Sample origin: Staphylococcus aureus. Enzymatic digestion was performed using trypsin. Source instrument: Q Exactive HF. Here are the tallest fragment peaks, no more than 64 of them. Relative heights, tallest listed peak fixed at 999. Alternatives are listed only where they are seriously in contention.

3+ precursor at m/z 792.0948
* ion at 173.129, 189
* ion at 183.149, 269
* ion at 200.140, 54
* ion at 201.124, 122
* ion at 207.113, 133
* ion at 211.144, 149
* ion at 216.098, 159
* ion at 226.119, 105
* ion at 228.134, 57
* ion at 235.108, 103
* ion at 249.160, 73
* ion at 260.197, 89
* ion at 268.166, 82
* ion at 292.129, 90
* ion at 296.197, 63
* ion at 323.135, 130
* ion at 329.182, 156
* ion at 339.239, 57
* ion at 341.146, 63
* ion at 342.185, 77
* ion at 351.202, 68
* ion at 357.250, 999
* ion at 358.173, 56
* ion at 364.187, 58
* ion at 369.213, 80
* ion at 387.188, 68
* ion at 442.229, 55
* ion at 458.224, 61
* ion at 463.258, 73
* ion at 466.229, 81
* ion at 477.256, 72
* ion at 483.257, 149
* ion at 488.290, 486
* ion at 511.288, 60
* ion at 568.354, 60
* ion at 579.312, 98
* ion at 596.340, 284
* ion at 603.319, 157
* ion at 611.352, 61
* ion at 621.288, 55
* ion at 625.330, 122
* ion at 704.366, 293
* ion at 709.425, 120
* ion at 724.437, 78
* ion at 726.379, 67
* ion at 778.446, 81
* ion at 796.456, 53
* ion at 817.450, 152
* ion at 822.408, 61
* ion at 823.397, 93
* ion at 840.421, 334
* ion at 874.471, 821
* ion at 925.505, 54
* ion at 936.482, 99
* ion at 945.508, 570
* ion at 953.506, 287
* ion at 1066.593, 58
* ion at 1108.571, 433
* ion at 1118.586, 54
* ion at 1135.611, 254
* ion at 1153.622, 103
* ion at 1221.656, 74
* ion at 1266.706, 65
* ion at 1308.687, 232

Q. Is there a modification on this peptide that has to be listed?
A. Negative.

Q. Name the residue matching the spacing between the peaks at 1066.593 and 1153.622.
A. Measured gap 87.029 versus residue mass 87.032: a match to serine (S).

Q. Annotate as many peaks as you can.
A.
- 260.197: y2 +IK
- 357.250: y3 +P
- 488.290: y4 +M
- 603.319: y5 +D
- 704.366: y6 +T
- 817.450: y7 +L
- 874.471: y8 +G
- 945.508: y9 +A
- 1108.571: y10 +Y
- 1221.656: y11 +I
- 1308.687: y12 +S
- 358.173: b3 +DNK
- 625.330: b6 +PGI
- 726.379: b7 +T
- 840.421: b8 +N
- 953.506: b9 +L
- 477.256: b9++
- 1066.593: b10 +I
- 1153.622: b11 +S
- 1266.706: b12 +I
- 339.239: y3-H2O
- 341.146: b3-NH3
- 822.408: b8-H2O
- 823.397: b8-NH3
- 936.482: b9-NH3
- 1135.611: b11-H2O
- 925.505: a9
- 173.129: int IS-CO
- 183.149: int PI-CO
- 200.140: int NL-CO
- 201.124: int IS
- 207.113: int YA-CO
- 211.144: int PI
- 216.098: int TN
- 228.134: int NL
- 235.108: int YA
- 268.166: int PGI
- 292.129: int YAG
- 329.182: int ITN
- 342.185: int MPI
- 364.187: int SIY
- 369.213: int PGIT
- 387.188: int GLTD
- 483.257: int PGITN
- 596.340: int PGITNL

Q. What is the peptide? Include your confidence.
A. DNKPGITNLISIYAGLTDMPIK
Conf.: 99%